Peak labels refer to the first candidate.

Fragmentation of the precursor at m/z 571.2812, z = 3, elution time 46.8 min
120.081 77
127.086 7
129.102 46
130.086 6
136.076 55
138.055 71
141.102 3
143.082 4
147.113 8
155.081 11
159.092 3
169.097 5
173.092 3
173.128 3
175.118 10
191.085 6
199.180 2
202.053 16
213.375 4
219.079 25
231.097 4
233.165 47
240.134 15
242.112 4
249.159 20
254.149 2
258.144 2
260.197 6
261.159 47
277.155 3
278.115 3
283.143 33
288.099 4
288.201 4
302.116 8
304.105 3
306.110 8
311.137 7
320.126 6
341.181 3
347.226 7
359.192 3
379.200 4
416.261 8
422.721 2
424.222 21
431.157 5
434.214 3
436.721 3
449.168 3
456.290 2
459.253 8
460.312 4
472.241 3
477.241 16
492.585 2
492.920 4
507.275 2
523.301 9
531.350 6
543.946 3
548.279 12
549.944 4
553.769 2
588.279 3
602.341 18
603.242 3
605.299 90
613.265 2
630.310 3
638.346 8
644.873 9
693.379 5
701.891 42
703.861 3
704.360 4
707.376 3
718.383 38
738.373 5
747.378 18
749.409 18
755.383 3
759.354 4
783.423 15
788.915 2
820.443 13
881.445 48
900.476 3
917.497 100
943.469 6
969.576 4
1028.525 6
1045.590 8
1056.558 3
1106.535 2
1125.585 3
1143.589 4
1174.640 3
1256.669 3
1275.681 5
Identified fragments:
120.081: F immonium
155.081: b(2)-CH4SO
159.092: W immonium
175.118: y(1)
191.085: a(2)
219.079: b(2)
242.112: b(3)-CH4SO
278.115: a(3)
288.099: b(3)-H2O
288.201: y(2)
302.116: internal-SMT-H2O
306.110: b(3)
320.126: internal-SMT
341.181: internal-TEK-H2O
359.192: internal-TEK
416.261: y(3)
449.168: internal-SMTE
459.253: y(7)^2
523.301: y(8)^2
549.944: prec-CH4SO^3
602.341: y(4)
603.242: b(6)-CH4SO
638.346: y(10)^2
703.861: y(11)^2
704.360: y(11)^2 isotope
738.373: y(12)-H2O^2
747.378: y(12)^2
749.409: y(5)
820.443: y(6)
900.476: y(7)-NH3
917.497: y(7)
1045.590: y(8)
1174.640: y(9)
1275.681: y(10)
Suggested sequence: AM(+15.99)SMTEKPAFWQLR
Probability: 99%
PTMs: oxidation on M2
Chemical formula: C76H118N20O21S2
Mass error: -0.2 ppm
Neutral mass: 1710.822 Da
Looks chimeric with: FYNYRPNNIALSLK [z=3] - y(1) 147.113, y(2) 260.197, b(2) 311.137, y(3) 347.226, y(4) 460.312, y(5) 531.350, y(9) 969.576

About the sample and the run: The sample was taken from Maribacter sp. MAR_2009_72. Recorded for this sample: strain: MAR_2009_72 (DSM 29384); material: cells; medium: HaHa_100V with 0.3 g/L casamino acids; treatment: galactose; dose: 2 g/L; time: harvest at OD600 0.25. The digest was prepared with trypsin. Acquisition details: instrument Q Exactive HF, fragmentation HCD.